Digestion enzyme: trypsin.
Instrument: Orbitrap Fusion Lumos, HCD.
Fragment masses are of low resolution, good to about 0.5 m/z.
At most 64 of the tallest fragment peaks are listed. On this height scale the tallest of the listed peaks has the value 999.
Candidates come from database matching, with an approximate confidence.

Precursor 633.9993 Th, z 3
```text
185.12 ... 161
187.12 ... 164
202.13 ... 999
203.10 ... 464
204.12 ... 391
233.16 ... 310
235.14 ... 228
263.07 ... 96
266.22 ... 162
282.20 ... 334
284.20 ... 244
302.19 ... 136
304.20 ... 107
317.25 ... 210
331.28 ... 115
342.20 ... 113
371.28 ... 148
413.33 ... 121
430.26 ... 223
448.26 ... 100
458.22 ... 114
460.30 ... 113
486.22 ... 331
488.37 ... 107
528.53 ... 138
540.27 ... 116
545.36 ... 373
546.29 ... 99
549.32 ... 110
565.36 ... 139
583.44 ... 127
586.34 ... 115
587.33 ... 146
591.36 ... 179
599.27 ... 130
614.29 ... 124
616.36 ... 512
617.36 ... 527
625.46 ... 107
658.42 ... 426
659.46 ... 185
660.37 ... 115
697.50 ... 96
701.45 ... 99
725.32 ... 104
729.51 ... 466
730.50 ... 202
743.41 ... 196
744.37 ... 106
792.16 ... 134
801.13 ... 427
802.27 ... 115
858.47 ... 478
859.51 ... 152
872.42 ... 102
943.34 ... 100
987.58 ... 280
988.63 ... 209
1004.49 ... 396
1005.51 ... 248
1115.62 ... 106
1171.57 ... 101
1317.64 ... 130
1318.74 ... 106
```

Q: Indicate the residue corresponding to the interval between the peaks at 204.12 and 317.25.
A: Observed difference: 113.13. Matching residue: leucine or isoleucine (L/I). Residue mass: 113.08.

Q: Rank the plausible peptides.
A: VSIPSVSDQEEALDLIGK - 99%

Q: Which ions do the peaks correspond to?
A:
ion	m/z
b2	187.12
y2	204.12
b3-H2O	282.20
y3	317.25
y4-NH3	413.33
y4	430.26
b9-H2O^2+	448.26
y5	545.36
y5 13C	546.29
y10-H2O^2+	549.32
b6-H2O	565.36
b6	583.44
b11^2+	586.34
y6	658.42
y7	729.51
y7 13C	730.50
y14-H2O^2+	743.41
y15^2+	801.13
y8	858.47
y8 13C	859.51
y9	987.58
y9 13C	988.63
y10	1115.62
b11	1171.57
y12	1317.64
y12 13C	1318.74

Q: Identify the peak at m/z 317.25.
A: You are looking at y3 at m/z 317.25, which corresponds to the last 3 residues (IGK), charge 1+.

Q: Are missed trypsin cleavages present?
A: Missed sites: 0.

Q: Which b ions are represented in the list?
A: b2, b6 and b11.

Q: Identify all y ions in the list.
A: y2, y3, y4, y5, y6, y7, y8, y9, y10, y12 and y15.